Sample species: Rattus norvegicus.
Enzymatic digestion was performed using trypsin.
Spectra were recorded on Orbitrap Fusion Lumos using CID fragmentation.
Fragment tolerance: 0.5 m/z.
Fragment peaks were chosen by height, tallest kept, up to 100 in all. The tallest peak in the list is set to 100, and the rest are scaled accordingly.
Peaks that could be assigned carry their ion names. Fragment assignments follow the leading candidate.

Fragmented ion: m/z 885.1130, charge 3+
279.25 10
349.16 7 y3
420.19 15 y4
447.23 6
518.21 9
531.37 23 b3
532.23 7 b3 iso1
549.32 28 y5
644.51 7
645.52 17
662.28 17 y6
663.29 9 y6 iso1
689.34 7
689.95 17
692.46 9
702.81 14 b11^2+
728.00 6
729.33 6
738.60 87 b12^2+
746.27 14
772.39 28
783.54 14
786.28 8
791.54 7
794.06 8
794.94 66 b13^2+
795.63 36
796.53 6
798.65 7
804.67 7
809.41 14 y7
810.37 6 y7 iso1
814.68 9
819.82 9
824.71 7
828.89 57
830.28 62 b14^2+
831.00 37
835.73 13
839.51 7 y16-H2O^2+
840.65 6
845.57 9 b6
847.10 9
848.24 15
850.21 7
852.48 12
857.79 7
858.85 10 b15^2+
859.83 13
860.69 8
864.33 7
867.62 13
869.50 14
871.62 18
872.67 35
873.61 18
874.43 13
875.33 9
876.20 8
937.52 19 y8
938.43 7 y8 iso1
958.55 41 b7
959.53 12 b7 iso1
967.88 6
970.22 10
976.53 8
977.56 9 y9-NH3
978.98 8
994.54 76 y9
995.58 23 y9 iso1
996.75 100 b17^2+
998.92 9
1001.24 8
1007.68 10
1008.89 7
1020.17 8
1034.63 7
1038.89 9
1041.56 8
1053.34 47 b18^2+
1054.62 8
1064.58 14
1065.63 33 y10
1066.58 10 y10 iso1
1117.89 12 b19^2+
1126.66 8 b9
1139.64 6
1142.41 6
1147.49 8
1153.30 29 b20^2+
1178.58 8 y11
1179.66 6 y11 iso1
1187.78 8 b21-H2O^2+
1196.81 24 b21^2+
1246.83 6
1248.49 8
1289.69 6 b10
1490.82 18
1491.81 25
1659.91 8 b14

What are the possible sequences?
{"(tmt)-LGMPGC(cam)LPAYDALAGQFIEASSR": 0.99}

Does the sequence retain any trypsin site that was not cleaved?
Count: 0.

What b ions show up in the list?
b3, b6, b7, b9, b10, b11, b12, b13, b14, b15, b17, b18, b19, b20 and b21.

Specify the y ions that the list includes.
y3, y4, y5, y6, y7, y8, y9, y10 and y11.

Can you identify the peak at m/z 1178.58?
Peak at m/z 1178.58, assigned y11: the last 11 residues (LAGQFIEASSR), charge 1+.